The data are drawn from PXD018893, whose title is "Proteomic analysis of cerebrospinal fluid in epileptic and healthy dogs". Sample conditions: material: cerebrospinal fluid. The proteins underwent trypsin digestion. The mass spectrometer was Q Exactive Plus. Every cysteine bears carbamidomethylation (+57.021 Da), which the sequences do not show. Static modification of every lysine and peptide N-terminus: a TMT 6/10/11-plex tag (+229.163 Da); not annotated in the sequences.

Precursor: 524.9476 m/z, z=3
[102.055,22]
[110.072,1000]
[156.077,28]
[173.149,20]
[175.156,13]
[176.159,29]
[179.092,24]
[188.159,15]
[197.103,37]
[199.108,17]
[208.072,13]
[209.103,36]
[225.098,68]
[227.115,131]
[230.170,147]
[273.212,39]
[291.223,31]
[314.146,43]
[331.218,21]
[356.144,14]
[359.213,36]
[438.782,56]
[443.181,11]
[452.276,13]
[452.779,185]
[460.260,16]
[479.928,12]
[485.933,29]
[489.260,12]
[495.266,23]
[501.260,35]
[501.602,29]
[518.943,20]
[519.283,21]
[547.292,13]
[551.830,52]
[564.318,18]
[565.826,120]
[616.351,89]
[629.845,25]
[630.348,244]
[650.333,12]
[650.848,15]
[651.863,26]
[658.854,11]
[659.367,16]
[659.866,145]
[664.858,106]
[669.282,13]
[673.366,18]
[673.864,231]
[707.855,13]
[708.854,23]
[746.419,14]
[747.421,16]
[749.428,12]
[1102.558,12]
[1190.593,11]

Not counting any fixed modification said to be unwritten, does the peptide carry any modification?
No, none to report.

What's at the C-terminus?
Alanine, A.

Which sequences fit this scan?
ETSKPEESHA - 99%

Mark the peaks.
227.115 → y2 +HA
314.146 → y3 +S
669.282 → y6 +PEE
359.213 → b1 +E
460.260 → b2 +T
547.292 → b3 +S
452.779 → b4(2+) +K
565.826 → b6(2+) +PE
630.348 → b7(2+) +E
673.864 → b8(2+) +S
209.103 → y2-18
664.858 → b8-18(2+)
331.218 → a1
518.943 → p-18(3+)
197.103 → int(SH-28)
225.098 → int(SH)
356.144 → int(PEE)
102.055 → imm(E)
110.072 → imm(H)
230.170 → tag ion

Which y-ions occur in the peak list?
y2, y3 and y6.

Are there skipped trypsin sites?
Count: 0.

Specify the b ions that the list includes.
b1, b2, b3, b4, b6, b7 and b8.